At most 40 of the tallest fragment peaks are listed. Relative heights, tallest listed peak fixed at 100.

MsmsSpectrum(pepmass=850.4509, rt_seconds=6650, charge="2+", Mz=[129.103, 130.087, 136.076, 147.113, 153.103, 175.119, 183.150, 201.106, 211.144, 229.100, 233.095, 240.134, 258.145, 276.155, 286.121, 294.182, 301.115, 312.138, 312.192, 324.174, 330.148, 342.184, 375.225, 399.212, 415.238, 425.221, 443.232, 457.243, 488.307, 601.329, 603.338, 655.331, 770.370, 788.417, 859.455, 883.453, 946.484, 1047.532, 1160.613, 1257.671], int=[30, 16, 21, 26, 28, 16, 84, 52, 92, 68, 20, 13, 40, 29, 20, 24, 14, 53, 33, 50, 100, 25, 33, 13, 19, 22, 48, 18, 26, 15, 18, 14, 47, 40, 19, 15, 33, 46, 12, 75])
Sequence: LPMTPLTSAGQDIVEK - 99%
Modified residues: none
Chemical formula: C74H126N18O25S
Monoisotopic mass: 1698.8862 Da
Bonds covered: 13 of 15
From protein: 4-hydroxy-tetrahydrodipicolinate synthase (dapA, B4EY78)
Taxon: Proteus mirabilis
Observed mass: 1698.887 Da
Order not fixed by the main ion series: L1-P2, G10-Q11
Explained peaks: 129.103 y1-H2O+; 130.087 y1-NH3+; 147.113 y1+; 183.150 a2+; 201.106 internal-PM-CO; 211.144 b2+; 229.100 internal-PM; 233.095 internal-MT; 258.145 y2-H2O+; 276.155 y2+; 294.182 internal-TPL-H2O; 301.115 internal-GQD; 312.138 internal-PMT-H2O; 312.192 internal-TPL; 324.174 b3-H2O+; 330.148 internal-PMT; 342.184 b3+; 375.225 y3+; 415.238 a4+; 425.221 b4-H2O+; 443.232 b4+; 488.307 y4+; 603.338 y5+; 788.417 y7+; 859.455 y8+; 946.484 y9+; 1047.532 y10+; 1160.613 y11+; 1257.671 y12+

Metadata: Species in the dataset: Candida albicans and Proteus mirabilis HI4320. Recorded for this sample: strain: HI4320; medium: KBM cell culture medium; treatment: none (unconditioned medium); time: 5 h. The peptides come from proteins digested with trypsin. The instrument used was Q Exactive HF.